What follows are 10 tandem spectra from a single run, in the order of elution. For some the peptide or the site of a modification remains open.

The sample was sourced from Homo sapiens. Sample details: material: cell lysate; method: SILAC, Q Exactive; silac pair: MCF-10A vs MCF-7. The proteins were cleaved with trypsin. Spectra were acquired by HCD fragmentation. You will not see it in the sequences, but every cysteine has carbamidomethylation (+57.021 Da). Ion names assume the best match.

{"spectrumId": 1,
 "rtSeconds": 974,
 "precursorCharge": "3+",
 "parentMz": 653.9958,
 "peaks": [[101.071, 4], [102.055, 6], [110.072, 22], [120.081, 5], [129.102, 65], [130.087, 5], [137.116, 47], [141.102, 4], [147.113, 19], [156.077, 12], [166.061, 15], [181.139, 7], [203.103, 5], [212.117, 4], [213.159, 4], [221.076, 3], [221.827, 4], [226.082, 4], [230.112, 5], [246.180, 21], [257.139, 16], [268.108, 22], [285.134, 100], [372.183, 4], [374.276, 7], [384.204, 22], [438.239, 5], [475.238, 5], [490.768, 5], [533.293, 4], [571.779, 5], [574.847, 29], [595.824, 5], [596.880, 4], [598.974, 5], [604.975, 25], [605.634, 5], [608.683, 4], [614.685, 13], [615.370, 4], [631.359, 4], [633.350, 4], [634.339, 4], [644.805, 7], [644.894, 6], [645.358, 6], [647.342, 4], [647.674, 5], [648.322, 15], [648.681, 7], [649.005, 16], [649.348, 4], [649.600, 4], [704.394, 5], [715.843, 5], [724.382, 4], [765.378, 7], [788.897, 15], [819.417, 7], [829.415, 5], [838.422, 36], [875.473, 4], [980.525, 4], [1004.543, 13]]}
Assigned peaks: 147.113 [y1+], 246.180 [y2+], 374.276 [y3+], 633.350 [y6+], 704.394 [y7+], 819.417 [y8+], 1004.543 [y10+], 724.382 [y14++], 788.897 [y15++], 838.422 [y16++], 604.975 [y17+++], 285.134 [b2+], 384.204 [b3+], 129.102 [y1-H2O+], 130.087 [y1-NH3+], 829.415 [y16-H2O++], 257.139 [a2+], 648.322 [precursor-NH3+++], 102.055 [Imm-E], 110.072 [Imm-H], 120.081 [Imm-F]
What it could be:
  FHVEEEGKGKDASGN(deam)KVK	0.99

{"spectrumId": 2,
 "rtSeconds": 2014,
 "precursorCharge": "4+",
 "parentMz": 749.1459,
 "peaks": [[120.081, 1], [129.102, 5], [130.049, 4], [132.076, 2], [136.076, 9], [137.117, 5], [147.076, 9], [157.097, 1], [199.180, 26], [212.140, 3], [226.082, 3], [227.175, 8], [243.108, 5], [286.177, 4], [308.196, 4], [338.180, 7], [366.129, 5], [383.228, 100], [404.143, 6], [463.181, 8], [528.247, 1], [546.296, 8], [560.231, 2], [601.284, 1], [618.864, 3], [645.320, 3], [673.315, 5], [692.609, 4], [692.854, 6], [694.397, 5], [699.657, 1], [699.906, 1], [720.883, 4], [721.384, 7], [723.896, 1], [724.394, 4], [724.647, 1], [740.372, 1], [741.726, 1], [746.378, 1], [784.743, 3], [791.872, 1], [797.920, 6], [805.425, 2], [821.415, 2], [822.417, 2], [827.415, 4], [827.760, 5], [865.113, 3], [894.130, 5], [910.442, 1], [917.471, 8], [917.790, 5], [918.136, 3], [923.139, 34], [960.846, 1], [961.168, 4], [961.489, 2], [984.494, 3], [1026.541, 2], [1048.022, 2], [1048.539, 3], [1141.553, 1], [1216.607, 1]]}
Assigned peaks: 338.180 [y2+], 618.864 [y9++], 797.920 [y13++], 1048.022 [y17++], 741.726 [y18+++], 827.415 [y20+++], 865.113 [y21+++], 894.130 [y22+++], 923.139 [y23+++], 692.609 [y23++++], 960.846 [y24+++], 227.175 [b2+], 546.296 [y8-NH3++], 383.228 [b4-H2O+], 199.180 [a2+], 136.076 [Imm-Y], 692.854 [y23++++ isotope]
What it could be:
  IISSIEQKEENKGGEDKLKMIREYR	0.90

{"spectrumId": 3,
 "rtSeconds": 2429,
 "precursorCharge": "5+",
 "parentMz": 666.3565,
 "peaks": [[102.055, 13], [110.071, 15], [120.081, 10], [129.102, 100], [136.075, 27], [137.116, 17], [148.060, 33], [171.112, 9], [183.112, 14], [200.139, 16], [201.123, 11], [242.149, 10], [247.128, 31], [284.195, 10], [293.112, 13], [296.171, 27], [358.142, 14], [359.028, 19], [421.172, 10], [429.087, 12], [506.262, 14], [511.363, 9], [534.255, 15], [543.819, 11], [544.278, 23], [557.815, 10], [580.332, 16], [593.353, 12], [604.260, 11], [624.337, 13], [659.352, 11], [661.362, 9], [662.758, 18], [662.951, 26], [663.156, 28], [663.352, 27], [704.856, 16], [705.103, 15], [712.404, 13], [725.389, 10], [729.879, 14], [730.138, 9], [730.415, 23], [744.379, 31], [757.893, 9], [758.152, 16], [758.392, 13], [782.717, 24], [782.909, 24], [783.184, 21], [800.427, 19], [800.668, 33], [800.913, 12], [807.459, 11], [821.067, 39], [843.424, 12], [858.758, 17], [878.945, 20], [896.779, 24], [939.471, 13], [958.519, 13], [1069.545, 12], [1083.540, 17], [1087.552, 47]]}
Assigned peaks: 296.171 [y4++], 580.332 [y10++], 624.337 [y16+++], 1087.552 [y19++], 744.379 [y20+++], 782.717 [y21+++], 821.067 [y22+++], 858.758 [y23+++], 896.779 [y24+++], 939.471 [y25+++], 200.139 [b2+], 511.363 [b5+], 800.427 [y14-H2O++], 800.913 [y14-NH3++], 183.112 [b2-NH3+], 662.758 [precursor-NH3^5], 242.149 [int(AGI)], 284.195 [int(AVI)], 110.071 [Imm-H], 136.075 [Imm-Y]
What it could be:
  KAVIVKNIDDGTSDRPYSHALVAGIDRYPR isolated at M+1	0.60
  KAVIVKN(deam)IDDGTSDRPYSHALVAGIDRYPR	0.30

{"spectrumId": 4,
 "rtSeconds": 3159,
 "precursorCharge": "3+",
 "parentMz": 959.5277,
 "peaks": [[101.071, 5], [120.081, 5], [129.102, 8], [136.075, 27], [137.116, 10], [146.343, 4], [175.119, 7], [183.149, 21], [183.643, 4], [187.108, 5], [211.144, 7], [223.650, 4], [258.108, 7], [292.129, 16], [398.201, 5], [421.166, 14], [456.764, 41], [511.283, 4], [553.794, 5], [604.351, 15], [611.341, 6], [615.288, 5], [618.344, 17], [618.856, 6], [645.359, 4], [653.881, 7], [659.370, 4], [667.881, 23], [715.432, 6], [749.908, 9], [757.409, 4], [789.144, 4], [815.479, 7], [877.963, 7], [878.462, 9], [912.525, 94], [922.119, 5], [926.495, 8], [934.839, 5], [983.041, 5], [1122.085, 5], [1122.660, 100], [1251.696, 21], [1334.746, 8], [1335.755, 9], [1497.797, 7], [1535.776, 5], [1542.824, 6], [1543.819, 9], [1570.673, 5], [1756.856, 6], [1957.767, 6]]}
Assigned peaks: 175.119 [y1+], 815.479 [y7+], 912.525 [y8+], 456.764 [y8++], 1122.660 [y10+], 1251.696 [y11+], 1542.824 [y13+], 618.344 [b10++], 1334.746 [b11+], 667.881 [b11++], 1497.797 [b12+], 877.963 [b14++], 926.495 [b15++], 983.041 [b16++], 659.370 [b11-NH3++], 183.149 [int(PI-CO)], 211.144 [int(PI)], 258.108 [int(QE)], 292.129 [int(QY)], 398.201 [int(PTAQ)], 511.283 [int(PTAQL)], 101.071 [Imm-Q], 136.075 [Imm-Y], 878.462 [b14++ isotope], 1335.755 [b11+ isotope], 1543.819 [y13+ isotope]
What it could be:
  ARKLAQQYYLVYQEPIPTAQLVQR	0.90

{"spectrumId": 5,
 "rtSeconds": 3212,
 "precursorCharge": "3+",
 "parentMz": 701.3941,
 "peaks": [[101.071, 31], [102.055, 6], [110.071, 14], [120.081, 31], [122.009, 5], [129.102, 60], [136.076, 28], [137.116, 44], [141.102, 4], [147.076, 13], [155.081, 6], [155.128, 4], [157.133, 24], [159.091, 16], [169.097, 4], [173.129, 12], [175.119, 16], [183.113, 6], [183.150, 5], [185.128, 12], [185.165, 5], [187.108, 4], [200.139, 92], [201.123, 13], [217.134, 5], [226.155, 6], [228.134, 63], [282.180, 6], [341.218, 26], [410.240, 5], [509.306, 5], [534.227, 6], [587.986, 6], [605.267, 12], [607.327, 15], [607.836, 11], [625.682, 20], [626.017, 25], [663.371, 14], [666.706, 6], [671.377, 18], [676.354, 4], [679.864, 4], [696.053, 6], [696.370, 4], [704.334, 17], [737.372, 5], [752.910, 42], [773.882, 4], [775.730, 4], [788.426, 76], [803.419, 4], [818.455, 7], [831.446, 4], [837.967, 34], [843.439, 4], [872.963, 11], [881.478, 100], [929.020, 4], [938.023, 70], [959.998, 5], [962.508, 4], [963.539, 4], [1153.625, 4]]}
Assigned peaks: 175.119 [y1+], 607.327 [y11++], 671.377 [y12++], 752.910 [y13++], 788.426 [y14++], 837.967 [y15++], 881.478 [y16++], 587.986 [y16+++], 938.023 [y17++], 625.682 [y17+++], 228.134 [b2+], 341.218 [b3+], 872.963 [y16-NH3++], 929.020 [y17-H2O++], 410.240 [b4-H2O+], 509.306 [b5-H2O+], 200.139 [a2+], 169.097 [int(SV-H2O)], 173.129 [int(LS-CO)], 183.113 [int(LS-H2O)], 187.108 [int(SV)], 201.123 [int(LS)], 101.071 [Imm-Q], 136.076 [Imm-Y], 159.091 [Imm-W], 626.017 [y17+++ isotope]
What it could be:
  NLLSVAYKNVVGGQRAAWR	0.90

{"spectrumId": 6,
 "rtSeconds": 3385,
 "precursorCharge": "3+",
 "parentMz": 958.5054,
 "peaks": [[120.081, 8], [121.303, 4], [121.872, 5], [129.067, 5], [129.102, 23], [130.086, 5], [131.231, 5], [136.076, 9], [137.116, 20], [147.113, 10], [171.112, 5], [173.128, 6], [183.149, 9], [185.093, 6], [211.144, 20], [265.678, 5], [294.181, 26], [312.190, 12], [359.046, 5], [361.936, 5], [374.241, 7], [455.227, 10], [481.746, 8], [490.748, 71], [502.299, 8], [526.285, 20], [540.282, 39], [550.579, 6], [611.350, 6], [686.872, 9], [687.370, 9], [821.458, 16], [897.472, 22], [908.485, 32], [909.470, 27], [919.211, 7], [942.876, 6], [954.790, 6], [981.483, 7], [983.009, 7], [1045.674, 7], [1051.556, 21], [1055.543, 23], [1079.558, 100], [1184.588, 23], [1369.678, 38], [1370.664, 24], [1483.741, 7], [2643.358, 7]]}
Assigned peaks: 147.113 [y1+], 374.241 [y3+], 502.299 [y4+], 821.458 [y7+], 908.485 [y8+], 1055.543 [y9+], 1184.588 [y10+], 1369.678 [y12+], 897.472 [y16++], 171.112 [b2+], 909.470 [b8+], 455.227 [b8++], 490.748 [b9++], 1079.558 [b10+], 540.282 [b10++], 983.009 [b18++], 129.102 [y1-H2O+], 130.086 [y1-NH3+], 481.746 [b9-H2O++], 686.872 [b13-H2O++], 687.370 [b13-NH3++], 1051.556 [a10+], 183.149 [int(PL-CO)], 211.144 [int(PL)], 294.181 [int(PLT-H2O)], 312.190 [int(PLT)], 120.081 [Imm-F], 136.076 [Imm-Y]
What it could be:
  IGRTHTQDAVPLTLGQEFSGYVQQVK isolated at M+1	0.90

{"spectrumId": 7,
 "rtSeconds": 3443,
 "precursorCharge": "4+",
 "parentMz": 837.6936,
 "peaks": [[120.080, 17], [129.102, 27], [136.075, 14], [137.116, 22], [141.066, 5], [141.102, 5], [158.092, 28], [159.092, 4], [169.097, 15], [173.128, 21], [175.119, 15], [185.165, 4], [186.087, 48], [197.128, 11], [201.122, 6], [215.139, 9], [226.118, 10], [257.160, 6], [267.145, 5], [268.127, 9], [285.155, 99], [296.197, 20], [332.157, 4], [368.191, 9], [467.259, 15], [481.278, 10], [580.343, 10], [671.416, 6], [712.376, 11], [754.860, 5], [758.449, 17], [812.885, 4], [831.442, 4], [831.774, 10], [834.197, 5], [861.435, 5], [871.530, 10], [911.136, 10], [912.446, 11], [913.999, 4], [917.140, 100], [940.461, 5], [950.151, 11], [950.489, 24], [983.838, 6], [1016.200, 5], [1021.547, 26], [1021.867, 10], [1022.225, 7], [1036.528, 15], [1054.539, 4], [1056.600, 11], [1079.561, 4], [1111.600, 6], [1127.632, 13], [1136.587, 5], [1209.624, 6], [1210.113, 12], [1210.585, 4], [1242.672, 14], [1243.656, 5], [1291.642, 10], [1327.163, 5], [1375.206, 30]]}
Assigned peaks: 175.119 [y1+], 671.416 [y6+], 758.449 [y7+], 871.530 [y8+], 1056.600 [y10+], 1127.632 [y11+], 1242.672 [y12+], 913.999 [y17++], 1021.547 [y19++], 1209.624 [y22++], 1375.206 [y25++], 917.140 [y25+++], 950.151 [y26+++], 983.838 [y27+++], 1054.539 [y29+++], 186.087 [b2+], 285.155 [b3+], 267.145 [b3-H2O+], 268.127 [b3-NH3+], 481.278 [b5-H2O+], 580.343 [b6-H2O+], 158.092 [a2+], 257.160 [a3+], 141.102 [int(PA-CO)], 169.097 [int(PA)], 173.128 [int(TV-CO)], 197.128 [int(VP)], 201.122 [int(TV)], 215.139 [int(IT)], 332.157 [int(PAY)], 120.080 [Imm-F], 136.075 [Imm-Y], 950.489 [y26+++ isotope]
What it could be:
  NAVITVPAYFNDSQRQATKDAGQISGLNVLR isolated at M+1	0.80
  NAVITVPAYFN(deam)DSQRQATKDAGQISGLNVLR	0.05
  anything else	0.15

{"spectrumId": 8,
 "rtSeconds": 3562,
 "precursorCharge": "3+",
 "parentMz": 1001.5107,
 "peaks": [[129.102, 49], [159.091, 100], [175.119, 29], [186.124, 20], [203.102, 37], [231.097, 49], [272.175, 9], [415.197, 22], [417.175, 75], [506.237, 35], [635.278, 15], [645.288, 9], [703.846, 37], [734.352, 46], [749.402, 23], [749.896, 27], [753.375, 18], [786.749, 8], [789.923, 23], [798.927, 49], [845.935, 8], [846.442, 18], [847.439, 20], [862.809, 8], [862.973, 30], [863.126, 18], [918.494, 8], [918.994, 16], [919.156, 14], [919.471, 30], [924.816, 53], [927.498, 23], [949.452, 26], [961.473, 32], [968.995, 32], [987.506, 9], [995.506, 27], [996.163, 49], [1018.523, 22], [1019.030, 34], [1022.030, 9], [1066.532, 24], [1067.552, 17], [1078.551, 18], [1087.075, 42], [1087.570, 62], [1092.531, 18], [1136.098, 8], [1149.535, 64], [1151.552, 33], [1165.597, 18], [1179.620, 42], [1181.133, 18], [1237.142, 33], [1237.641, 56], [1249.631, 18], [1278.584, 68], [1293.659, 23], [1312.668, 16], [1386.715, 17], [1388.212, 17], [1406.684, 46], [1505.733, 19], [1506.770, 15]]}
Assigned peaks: 175.119 [y1+], 506.237 [y4+], 635.278 [y5+], 734.352 [y6+], 847.439 [y7+], 961.473 [y8+], 1092.531 [y9+], 1149.535 [y10+], 1278.584 [y11+], 1406.684 [y12+], 703.846 [y12++], 1505.733 [y13+], 753.375 [y13++], 845.935 [y15++], 919.471 [y16++], 968.995 [y17++], 1018.523 [y18++], 1087.075 [y19++], 1179.620 [y21++], 1237.142 [y22++], 1293.659 [y23++], 1386.715 [y24++], 924.816 [y24+++], 231.097 [b2+], 417.175 [b3+], 645.288 [b5+], 1066.532 [b9+], 1165.597 [b10+], 1312.668 [b11+], 749.402 [b13++], 798.927 [b14++], 862.973 [b15++], 927.498 [b16++], 1078.551 [b19++], 949.452 [b8-H2O+], 789.923 [b14-H2O++], 918.494 [b16-H2O++], 918.994 [b16-NH3++], 203.102 [a2+], 995.506 [precursor-H2O+++], 186.124 [int(GK)], 415.197 [int(WLD)], 159.091 [Imm-W], 1019.030 [y18++ isotope], 1087.570 [y19++ isotope], 1237.641 [y22++ isotope]
What it could be:
  TEWLDGKHVVFGKVKEGMNIVEAMER	0.99

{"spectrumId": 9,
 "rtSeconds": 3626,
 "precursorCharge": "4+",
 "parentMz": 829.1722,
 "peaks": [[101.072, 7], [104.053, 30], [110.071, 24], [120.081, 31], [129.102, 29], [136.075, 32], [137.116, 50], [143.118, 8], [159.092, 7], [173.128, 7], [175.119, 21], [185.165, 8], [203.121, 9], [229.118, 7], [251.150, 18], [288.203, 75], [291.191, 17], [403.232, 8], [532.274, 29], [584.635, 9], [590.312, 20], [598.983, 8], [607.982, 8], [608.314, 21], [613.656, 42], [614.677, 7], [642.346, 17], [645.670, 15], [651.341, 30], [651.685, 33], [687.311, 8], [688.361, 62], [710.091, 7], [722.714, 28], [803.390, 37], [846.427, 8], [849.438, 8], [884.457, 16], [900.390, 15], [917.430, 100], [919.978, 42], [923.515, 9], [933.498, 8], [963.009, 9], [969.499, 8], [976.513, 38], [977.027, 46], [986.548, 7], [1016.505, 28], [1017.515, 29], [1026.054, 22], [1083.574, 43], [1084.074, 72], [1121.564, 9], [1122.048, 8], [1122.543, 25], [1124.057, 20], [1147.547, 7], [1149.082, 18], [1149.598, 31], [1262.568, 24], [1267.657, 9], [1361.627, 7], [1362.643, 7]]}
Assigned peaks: 175.119 [y1+], 288.203 [y2+], 403.232 [y3+], 532.274 [y4+], 688.361 [y6+], 803.390 [y7+], 917.430 [y8+], 1016.505 [y9+], 1147.547 [y10+], 1262.568 [y11+], 1361.627 [y12+], 251.150 [b2+], 884.457 [b16++], 919.978 [b17++], 613.656 [b17+++], 976.513 [b18++], 651.341 [b18+++], 1026.054 [b19++], 1083.574 [b20++], 722.714 [b20+++], 1149.082 [b21++], 900.390 [y8-NH3+], 229.118 [int(VE)], 101.072 [Imm-Q], 104.053 [Imm-M], 110.071 [Imm-H], 136.075 [Imm-Y], 1017.515 [y9+ isotope], 1084.074 [b20++ isotope]
What it could be:
  HLGRTLGLYGKDQQEAALVDMVNDGVEDLR isolated at M+1	0.90

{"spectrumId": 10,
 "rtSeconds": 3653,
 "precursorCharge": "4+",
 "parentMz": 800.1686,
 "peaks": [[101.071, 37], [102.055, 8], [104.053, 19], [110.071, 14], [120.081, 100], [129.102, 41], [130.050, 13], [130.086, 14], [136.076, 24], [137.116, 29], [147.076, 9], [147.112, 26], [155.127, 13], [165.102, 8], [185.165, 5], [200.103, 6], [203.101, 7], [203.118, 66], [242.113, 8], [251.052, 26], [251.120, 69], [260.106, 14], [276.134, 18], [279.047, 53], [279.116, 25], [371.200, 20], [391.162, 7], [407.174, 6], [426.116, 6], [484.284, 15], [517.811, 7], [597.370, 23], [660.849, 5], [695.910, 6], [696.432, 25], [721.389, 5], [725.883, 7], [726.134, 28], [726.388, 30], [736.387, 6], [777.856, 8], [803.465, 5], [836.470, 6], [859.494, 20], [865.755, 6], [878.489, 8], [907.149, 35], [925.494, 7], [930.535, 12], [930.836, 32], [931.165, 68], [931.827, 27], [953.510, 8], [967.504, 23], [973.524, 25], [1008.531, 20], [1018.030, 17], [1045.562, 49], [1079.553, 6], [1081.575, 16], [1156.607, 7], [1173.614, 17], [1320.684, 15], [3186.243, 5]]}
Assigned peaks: 147.112 [y1+], 517.811 [y9++], 695.910 [y12++], 1081.575 [y18++], 721.389 [y18+++], 907.149 [y23+++], 930.836 [y24+++], 973.524 [y25+++], 279.116 [b2+], 407.174 [b3+], 129.102 [y1-H2O+], 130.086 [y1-NH3+], 1008.531 [y17-H2O++], 251.120 [a2+], 276.134 [int(FAG)], 101.071 [Imm-Q], 102.055 [Imm-E], 104.053 [Imm-M], 110.071 [Imm-H], 120.081 [Imm-F], 136.076 [Imm-Y], 931.165 [y24+++ isotope]
What it could be:
  FMQASEDLLKEHYVDLKDRPFFAGLVK isolated at M+1	0.90